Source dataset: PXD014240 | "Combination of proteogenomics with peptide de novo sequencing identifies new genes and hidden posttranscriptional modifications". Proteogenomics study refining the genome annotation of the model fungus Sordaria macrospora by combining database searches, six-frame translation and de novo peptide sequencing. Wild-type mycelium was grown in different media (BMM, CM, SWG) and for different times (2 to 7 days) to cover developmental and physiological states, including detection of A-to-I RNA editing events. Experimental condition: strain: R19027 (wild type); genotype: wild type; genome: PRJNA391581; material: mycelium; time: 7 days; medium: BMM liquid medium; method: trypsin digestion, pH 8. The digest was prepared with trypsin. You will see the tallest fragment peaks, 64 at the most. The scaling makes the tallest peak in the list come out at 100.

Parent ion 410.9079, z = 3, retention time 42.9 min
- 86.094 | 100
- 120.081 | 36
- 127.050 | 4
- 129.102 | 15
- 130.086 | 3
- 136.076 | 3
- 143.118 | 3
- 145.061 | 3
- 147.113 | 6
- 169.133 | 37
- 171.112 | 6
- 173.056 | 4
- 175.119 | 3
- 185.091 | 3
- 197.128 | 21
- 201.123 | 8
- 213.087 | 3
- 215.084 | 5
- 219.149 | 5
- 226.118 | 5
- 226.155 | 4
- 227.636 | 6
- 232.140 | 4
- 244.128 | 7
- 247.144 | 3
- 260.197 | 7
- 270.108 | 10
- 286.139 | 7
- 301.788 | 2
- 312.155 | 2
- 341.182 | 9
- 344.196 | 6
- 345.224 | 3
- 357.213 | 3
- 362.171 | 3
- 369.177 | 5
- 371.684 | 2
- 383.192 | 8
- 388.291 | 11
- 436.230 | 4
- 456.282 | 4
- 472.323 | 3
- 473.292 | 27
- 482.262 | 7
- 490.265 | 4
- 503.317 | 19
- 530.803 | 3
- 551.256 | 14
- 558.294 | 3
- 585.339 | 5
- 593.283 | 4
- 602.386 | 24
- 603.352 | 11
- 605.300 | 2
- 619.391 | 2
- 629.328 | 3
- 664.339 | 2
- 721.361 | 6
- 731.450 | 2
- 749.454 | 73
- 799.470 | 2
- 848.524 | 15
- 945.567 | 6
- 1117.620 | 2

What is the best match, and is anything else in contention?
- IGDPVFVDKLK 99%

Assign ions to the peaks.
ion	m/z
L/I immonium	86.094
F immonium	120.081
y1-H2O+	129.102
y1-NH3+	130.086
a2+	143.118
internal GD-CO	145.061
y1+	147.113
internal PV-CO	169.133
b2+	171.112
internal GD	173.056
internal DP-CO	185.091
internal PV	197.128
internal DP	213.087
internal VF-CO	219.149
internal DK	244.128
internal VF	247.144
y2+	260.197
internal GDP	270.108
b3+	286.139
internal DPV	312.155
internal PVF	344.196
internal DKL	357.213
internal FVD	362.171
internal GDPV	369.177
b4+	383.192
y3+	388.291
internal VDKL	456.282
y8++	473.292
b5+	482.262
internal FVDK	490.265
y4+	503.317
y9++	530.803
internal PVFVD	558.294
y5+	602.386
b6+	629.328
y6-H2O+	731.450
y6+	749.454
y7+	848.524
y8+	945.567
y10+	1117.620

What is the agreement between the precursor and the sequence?
Calculation gives m/z 410.9079, hence an error of -0.1 ppm.

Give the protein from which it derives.
PX domain-containing protein (SMACR_01604, A0A8S9A2C1), residues 609 to 619.

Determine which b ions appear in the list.
b2, b3, b4, b5 and b6.